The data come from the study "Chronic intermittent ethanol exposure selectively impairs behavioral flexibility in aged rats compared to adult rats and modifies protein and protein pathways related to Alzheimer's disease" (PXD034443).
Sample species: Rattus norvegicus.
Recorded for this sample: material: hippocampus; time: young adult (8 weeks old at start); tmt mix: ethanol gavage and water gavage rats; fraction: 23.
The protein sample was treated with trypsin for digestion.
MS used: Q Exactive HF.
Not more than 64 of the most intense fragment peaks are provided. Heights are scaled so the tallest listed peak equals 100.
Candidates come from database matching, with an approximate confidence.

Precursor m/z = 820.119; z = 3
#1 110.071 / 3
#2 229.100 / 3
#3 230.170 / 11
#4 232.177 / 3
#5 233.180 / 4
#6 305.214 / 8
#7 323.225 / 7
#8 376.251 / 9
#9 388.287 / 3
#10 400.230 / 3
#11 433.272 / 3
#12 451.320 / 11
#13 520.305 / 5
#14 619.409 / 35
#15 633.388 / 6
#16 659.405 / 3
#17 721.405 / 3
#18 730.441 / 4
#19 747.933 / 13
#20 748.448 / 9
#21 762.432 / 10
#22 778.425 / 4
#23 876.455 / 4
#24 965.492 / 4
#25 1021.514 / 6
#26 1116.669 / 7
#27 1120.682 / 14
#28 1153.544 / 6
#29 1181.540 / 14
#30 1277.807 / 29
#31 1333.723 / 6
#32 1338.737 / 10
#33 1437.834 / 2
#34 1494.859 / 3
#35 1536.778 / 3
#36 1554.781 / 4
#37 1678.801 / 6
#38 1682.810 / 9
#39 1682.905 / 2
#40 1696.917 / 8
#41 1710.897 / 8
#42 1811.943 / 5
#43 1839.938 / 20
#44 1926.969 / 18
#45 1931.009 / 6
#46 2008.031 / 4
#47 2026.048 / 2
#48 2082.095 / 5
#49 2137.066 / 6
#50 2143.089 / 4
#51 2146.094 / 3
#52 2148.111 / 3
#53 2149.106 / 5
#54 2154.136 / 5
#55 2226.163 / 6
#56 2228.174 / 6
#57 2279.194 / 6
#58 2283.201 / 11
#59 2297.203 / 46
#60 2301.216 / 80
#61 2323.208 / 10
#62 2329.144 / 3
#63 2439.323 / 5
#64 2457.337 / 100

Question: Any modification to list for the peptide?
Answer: Yes, namely a TMTpro tag on the N-terminus, carbamidomethylation on C9, a TMTpro tag on K11 and a TMTpro tag on K15.

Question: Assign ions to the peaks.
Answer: 451.32 -> y1; 619.41 -> y3; 748.45 -> y4; 1277.81 -> y6; 1437.83 -> y7; 1494.86 -> y8; 747.93 -> y8^2; 1696.92 -> y10; 376.25 -> b1; 433.27 -> b2; 520.31 -> b3; 633.39 -> b4; 762.43 -> b5; 1021.51 -> b8; 1181.54 -> b9; 1710.90 -> b11; 1839.94 -> b12; 2008.03 -> b14; 730.44 -> y4-H2O; 1153.54 -> a9; 1682.91 -> a11; 1811.94 -> a12; 659.41 -> internal PK(tmtpro)E; 305.21 -> whole tag

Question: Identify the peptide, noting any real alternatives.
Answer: (tmtpro)-AGSLESDGC(cam)PK(tmtpro)EPAK(tmtpro)
Confidence: 99%

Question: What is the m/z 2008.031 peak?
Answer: What appears at m/z 2008.031 is b14, namely the first 14 residues (AGSLESDGCPKEPA), charge 1+.

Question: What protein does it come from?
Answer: Methyl-CpG-binding protein 2 (Mecp2, Q00566), residues 419 to 433.

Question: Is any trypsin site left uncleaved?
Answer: Uncut after K11; total 1.

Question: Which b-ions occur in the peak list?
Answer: b1, b2, b3, b4, b5, b8, b9, b11, b12 and b14.